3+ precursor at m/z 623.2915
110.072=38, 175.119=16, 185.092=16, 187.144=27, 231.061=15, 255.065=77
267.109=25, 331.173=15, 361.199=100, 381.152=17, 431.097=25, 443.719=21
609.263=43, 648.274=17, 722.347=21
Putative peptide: HENLDISPSEVNGDWR (strong)
Mods: none
Calculated mass: 1866.8497 Da
Intensity explained: 58%
Bonds covered: 6 of 15
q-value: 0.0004
Organism: Rattus norvegicus
Peak assignments: 175.12 (y1); 361.20 (y2); 267.11 (b2); 381.15 (b3); 609.26 (b5); 722.35 (b6); 185.09 (int SP); 110.07 (immonium H)

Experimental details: The biological material was derived from Rattus norvegicus. The sample: method: nanoLC-MS/MS, data-dependent acquisition, label-free. Protease for the digest: trypsin.